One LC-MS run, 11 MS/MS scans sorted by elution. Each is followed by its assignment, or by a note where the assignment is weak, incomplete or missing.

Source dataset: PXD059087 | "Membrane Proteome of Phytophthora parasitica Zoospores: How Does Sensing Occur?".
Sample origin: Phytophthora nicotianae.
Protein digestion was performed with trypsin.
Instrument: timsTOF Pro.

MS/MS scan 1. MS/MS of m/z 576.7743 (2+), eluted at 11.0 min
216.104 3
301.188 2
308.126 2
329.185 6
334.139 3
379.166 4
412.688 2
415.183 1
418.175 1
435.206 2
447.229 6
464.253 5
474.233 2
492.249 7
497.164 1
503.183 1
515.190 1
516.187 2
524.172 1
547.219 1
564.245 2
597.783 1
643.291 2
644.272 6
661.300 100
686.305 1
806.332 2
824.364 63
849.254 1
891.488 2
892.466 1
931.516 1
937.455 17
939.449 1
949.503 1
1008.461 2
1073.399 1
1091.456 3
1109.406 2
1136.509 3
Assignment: SGALYPEC(pam)NK
Confidence: 75%
Fragment ions: 435.206 y3; 564.245 y4; 661.300 y5; 824.364 y6; 412.688 y6 2+; 937.455 y7; 329.185 b4; 492.249 b5; 418.175 y3-NH3; 547.219 y4-NH3; 643.291 y5-H2O; 644.272 y5-NH3; 474.233 b5-H2O; 301.188 a4; 464.253 a5

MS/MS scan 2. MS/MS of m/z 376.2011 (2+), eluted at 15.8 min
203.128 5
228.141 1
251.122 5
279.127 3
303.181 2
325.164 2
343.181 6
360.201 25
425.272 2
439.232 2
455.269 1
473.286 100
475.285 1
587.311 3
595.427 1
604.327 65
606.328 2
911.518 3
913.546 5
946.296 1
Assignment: FMLGGAR
Confidence: 99%
Formula: C33H54N10O8S; Monoisotopic mass: 750.3847 Da; Error: +3.9 ppm; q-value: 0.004; Termini: one end was not made by the enzyme; Residues the ladder does not order: G5-R7
Fragment ions: 303.181 y3; 360.201 y4; 473.286 y5; 604.327 y6; 251.122 a2

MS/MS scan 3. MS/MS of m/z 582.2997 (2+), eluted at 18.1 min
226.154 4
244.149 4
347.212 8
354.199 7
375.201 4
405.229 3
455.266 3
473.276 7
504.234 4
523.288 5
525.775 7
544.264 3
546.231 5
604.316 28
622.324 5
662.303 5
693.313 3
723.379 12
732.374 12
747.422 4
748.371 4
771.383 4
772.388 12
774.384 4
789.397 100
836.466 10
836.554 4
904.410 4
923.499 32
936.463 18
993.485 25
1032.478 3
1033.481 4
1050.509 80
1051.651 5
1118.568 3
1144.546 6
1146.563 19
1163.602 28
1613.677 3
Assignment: IGGFGQMTQPK
Confidence: 99%
Formula: C51H82N14O15S; Monoisotopic mass: 1162.5805 Da; Error: +3.8 ppm; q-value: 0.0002; Termini: one end was not made by the enzyme; Residues the ladder does not order: T8-K11
Fragment ions: 473.276 y4; 604.316 y5; 732.374 y6; 789.397 y7; 936.463 y8; 993.485 y9; 1050.509 y10; 375.201 b4; 226.154 y2-H2O; 455.266 y4-H2O; 771.383 y7-H2O; 1033.481 y10-NH3; 347.212 a4

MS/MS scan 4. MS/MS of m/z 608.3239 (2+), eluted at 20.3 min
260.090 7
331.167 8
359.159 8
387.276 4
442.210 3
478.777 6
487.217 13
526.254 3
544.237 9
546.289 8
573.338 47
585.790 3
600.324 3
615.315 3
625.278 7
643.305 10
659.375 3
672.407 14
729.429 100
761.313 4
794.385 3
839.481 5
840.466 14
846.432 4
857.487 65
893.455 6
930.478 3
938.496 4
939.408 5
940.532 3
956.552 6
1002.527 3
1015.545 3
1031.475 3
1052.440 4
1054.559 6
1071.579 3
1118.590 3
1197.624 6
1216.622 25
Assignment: SGDVQGVGEVLR
Confidence: 99%
Formula: C50H86N16O19; Monoisotopic mass: 1214.6255 Da; Error: +6.4 ppm; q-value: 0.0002; Termini: one end was not made by the enzyme; Residues the ladder does not order: S1-G2, G8-E9, V10-R12
Fragment ions: 387.276 y3; 573.338 y5; 672.407 y6; 729.429 y7; 857.487 y8; 956.552 y9; 478.777 y9 2+; 1071.579 y10; 260.090 b3; 359.159 b4; 487.217 b5; 544.237 b6; 643.305 b7; 839.481 y8-H2O; 840.466 y8-NH3; 1054.559 y10-NH3; 615.315 a7

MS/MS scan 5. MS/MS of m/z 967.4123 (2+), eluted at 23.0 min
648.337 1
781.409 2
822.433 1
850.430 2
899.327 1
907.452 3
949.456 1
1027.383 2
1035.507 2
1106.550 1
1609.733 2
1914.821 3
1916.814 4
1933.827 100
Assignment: YC(cam)GSC(pam)WAQGTTSALSDR
Confidence: 35%
Fragment ions: 648.337 y6; 850.430 y8; 907.452 y9; 1035.507 y10; 1106.550 y11; 899.327 b7; 1027.383 b8; 1933.827 prec

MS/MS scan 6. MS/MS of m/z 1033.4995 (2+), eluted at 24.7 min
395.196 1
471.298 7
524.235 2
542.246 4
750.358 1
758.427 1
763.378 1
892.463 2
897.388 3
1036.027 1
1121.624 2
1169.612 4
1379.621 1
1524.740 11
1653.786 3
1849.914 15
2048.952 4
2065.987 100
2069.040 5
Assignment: ESPVEPEEPQADGMVPVQK
Confidence: 90%
Formula: C88H140N22O33S; Monoisotopic mass: 2064.9674 Da; Error: +8.3 ppm; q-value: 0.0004; Termini: one end was not made by the enzyme; Residues the ladder does not order: E1-S2, P3-V4, P6-E8, P9-D12, G13-V15, P16-K19
Fragment ions: 471.298 y4; 758.427 y7; 1169.612 y11; 1524.740 y14; 1653.786 y15; 1849.914 y17; 542.246 b5; 897.388 b8; 395.196 b4-H2O; 524.235 b5-H2O; 2065.987 prec

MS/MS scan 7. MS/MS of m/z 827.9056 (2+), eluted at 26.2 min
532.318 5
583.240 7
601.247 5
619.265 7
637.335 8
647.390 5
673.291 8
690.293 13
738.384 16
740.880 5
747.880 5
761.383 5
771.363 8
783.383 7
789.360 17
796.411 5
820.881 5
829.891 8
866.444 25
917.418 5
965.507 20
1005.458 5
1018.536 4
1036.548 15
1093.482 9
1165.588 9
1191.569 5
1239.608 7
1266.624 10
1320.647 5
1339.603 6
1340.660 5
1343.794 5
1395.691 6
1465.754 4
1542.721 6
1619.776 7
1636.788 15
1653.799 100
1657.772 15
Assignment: GTTETEAVQTDFLSR
Confidence: 99%
Formula: C69H111N19O28; Monoisotopic mass: 1653.7846 Da; Error: +7.3 ppm; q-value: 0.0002; Termini: one end was not made by the enzyme; Residues the ladder does not order: G1-T3, D11-R15
Fragment ions: 637.335 y5; 738.384 y6; 866.444 y7; 965.507 y8; 1036.548 y9; 1165.588 y10; 1266.624 y11; 1395.691 y12; 619.265 b6; 690.293 b7; 789.360 b8; 917.418 b9; 1018.536 y9-H2O; 601.247 b6-H2O; 771.363 b8-H2O

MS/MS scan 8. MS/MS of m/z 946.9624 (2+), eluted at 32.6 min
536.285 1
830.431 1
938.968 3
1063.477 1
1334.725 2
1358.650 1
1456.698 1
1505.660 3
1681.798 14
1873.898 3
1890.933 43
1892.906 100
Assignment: PNPQVFFDM(diox)TVGGAPAGR
Confidence: 35%
Fragment ions: 1063.477 y11; 1456.698 y14; 1681.798 y16; 536.285 b5; 830.431 b7; 1892.906 prec

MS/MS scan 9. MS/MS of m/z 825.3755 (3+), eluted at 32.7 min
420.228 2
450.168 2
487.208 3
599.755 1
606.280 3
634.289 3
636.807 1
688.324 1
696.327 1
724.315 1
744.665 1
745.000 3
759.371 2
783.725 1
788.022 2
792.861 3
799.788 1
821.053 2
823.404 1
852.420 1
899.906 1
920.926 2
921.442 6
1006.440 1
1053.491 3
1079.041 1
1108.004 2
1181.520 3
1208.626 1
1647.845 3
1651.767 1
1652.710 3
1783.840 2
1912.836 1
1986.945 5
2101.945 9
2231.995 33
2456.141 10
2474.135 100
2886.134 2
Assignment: IEEDFGSLDQ(deam)MKQEFNAAASSR
Confidence: 70%
Next best: IEEDFGSLDQMKQ(deam)EFNAAASSR, 15%
Fragment ions under the best match: 420.228 y4; 823.404 y8; 1208.626 y11; 1783.840 y16; 920.926 y17 2+; 2231.995 y20; 487.208 b4; 1006.440 b9; 899.906 b15 2+; 1912.836 b16; 1108.004 y20-NH3 2+; 2474.135 prec

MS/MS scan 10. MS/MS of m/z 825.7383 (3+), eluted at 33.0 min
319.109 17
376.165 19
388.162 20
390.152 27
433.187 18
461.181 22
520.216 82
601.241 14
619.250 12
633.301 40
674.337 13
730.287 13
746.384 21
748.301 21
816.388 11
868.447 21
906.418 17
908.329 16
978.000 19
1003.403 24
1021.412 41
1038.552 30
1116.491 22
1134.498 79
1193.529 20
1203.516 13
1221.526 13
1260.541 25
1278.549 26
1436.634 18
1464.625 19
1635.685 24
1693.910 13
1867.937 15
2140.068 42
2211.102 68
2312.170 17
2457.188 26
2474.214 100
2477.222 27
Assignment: YTAGQSC(pam)ADDKLLGITTYLADGK
Confidence: 35%
Fragment ions: 868.447 y8; 1038.552 y10; 1693.910 y16; 978.000 y18 2+; 2140.068 y20; 2211.102 y21; 2312.170 y22; 461.181 int. QSC(pam)A

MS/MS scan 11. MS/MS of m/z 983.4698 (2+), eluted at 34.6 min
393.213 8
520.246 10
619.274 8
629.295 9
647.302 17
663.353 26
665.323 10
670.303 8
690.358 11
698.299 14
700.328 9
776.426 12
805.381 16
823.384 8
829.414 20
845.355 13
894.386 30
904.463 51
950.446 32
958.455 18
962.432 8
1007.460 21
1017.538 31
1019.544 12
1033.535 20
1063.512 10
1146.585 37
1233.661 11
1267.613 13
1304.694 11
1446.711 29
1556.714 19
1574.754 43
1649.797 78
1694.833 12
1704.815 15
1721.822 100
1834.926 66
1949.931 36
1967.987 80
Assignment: DEAPADVFILSTSEEEGR with an M+1 precursor
Confidence: 80%
Fragment ions: 619.274 y5; 894.386 y8; 1007.460 y9; 1267.613 y11; 1649.797 y15; 698.299 b7; 845.355 b8; 958.455 b9; 670.303 a7